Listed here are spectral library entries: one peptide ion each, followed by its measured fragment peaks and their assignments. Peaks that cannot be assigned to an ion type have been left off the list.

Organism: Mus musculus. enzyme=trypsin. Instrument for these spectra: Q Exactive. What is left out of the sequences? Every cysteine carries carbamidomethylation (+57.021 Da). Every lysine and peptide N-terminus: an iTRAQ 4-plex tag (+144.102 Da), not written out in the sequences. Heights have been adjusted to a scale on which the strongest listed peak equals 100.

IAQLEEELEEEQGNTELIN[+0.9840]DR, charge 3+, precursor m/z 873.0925
mz: 102.055 | ab: 29 | id: immonium E;
mz: 145.108 | ab: 45 | id: whole tag;
mz: 175.119 | ab: 100 | id: y1;
mz: 241.082 | ab: 37 | id: int EE-18;
mz: 243.134 | ab: 21 | id: int LE;
mz: 259.092 | ab: 31 | id: int EE;
mz: 290.146 | ab: 92 | id: y2;
mz: 329.230 | ab: 14 | id: b2;
mz: 405.172 | ab: 28 | id: y3;
mz: 457.290 | ab: 84 | id: b3;
mz: 518.257 | ab: 20 | id: y4;
mz: 542.381 | ab: 14 | id: a4;
mz: 570.373 | ab: 58 | id: b4;
mz: 631.340 | ab: 30 | id: y5;
mz: 699.416 | ab: 65 | id: b5;
mz: 828.459 | ab: 59 | id: b6;
mz: 861.430 | ab: 20 | id: y7;
mz: 957.501 | ab: 84 | id: b7;
mz: 1032.495 | ab: 47 | id: y9;
mz: 1070.586 | ab: 16 | id: b8
Certainty: confident, 99%

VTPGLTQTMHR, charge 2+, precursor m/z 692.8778
mz: 110.071 | ab: 13 | id: immonium H;
mz: 145.108 | ab: 63 | id: whole tag;
mz: 155.081 | ab: 12 | id: int PG;
mz: 158.092 | ab: 8 | id: y1-17;
mz: 175.119 | ab: 68 | id: y1;
mz: 216.182 | ab: 25 | id: a1;
mz: 244.177 | ab: 36 | id: b1;
mz: 268.166 | ab: 7 | id: int PGL;
mz: 295.151 | ab: 10 | id: y2-17;
mz: 312.177 | ab: 11 | id: y2;
mz: 345.225 | ab: 18 | id: b2;
mz: 499.299 | ab: 7 | id: b4;
mz: 672.325 | ab: 8 | id: y5;
mz: 773.372 | ab: 17 | id: y6;
mz: 886.458 | ab: 8 | id: y7;
mz: 943.476 | ab: 14 | id: y8;
mz: 1023.504 | ab: 15 | id: y9-17;
mz: 1040.530 | ab: 100 | id: y9;
mz: 1141.578 | ab: 35 | id: y10
Certainty: confident, 99%

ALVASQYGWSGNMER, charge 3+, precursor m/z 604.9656
mz: 136.076 | ab: 100 | id: immonium Y;
mz: 145.108 | ab: 40 | id: whole tag;
mz: 159.092 | ab: 95 | id: immonium W;
mz: 175.119 | ab: 50 | id: y1;
mz: 216.145 | ab: 14 | id: b1;
mz: 329.230 | ab: 50 | id: b2;
mz: 400.304 | ab: 19 | id: a3;
mz: 428.299 | ab: 86 | id: b3;
mz: 499.336 | ab: 71 | id: b4;
mz: 568.358 | ab: 39 | id: b5-18;
mz: 586.368 | ab: 17 | id: b5;
mz: 693.298 | ab: 97 | id: y6;
mz: 696.416 | ab: 27 | id: b6-18;
mz: 714.427 | ab: 26 | id: b6;
mz: 879.378 | ab: 31 | id: y7;
mz: 936.399 | ab: 64 | id: y8;
mz: 1099.463 | ab: 22 | id: y9
Certainty: confident, 99%